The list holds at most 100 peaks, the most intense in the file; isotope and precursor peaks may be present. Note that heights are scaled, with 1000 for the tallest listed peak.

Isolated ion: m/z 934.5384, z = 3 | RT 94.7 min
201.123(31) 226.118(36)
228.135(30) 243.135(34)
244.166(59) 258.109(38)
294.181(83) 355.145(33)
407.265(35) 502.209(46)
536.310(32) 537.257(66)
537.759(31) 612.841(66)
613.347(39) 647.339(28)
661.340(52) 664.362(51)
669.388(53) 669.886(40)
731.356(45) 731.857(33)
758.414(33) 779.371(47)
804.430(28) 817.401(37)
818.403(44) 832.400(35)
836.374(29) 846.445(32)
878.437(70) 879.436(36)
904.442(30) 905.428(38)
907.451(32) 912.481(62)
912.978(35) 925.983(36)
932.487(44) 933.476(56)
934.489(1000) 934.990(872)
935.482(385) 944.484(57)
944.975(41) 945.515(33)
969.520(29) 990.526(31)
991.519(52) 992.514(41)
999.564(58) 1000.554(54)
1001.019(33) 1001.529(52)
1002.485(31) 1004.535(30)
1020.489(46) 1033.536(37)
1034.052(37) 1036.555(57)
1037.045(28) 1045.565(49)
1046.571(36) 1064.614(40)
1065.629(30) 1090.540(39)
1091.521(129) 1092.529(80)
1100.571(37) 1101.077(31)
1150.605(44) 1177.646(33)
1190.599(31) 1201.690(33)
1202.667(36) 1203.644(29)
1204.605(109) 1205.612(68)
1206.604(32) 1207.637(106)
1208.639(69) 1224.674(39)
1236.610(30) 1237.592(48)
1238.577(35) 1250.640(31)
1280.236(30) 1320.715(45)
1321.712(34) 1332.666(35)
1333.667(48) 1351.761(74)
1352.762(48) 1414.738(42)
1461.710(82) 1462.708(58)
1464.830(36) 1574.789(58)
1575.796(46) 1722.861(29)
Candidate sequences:
1. VKEERPLFPQILSSIELLQHSLPK | fairly high
Modifications: none | Chemical formula: C129H213N33O36 | Calculated monoisotopic mass: 2800.5851 Da | Precursor mass error: +2.9 ppm | Cleavages seen: 6 of 23 | Stretches of unproven order: V1-F8, P9-Q10, S13-I15, E16-L22, P23-K24
Matched peaks:
m/z 1207.637: b10-NH3
m/z 1351.761: y12
m/z 1208.639: b10-NH3+i
m/z 612.841: b10²⁺
m/z 244.166: y2
m/z 999.564: b8
m/z 669.388: b11²⁺
m/z 1352.762: y12+i
m/z 669.886: b11²⁺+i
m/z 1064.614: y9
m/z 1224.674: b10
m/z 613.347: b10²⁺+i
m/z 1464.830: y13

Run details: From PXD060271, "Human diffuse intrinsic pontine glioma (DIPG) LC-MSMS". organism=Homo sapiens. Whole cell lysates pulled down with anti-Flag affinity gel; eluates run on SDS-PAGE, Coomassie-stained, all bands excised and in-gel digested; LC-MS/MS on Q Exactive HF; proteins searched against human UniProt at 1% FDR. Digestion protease: trypsin. Recorded with HCD fragmentation (instrument: Q Exactive HF).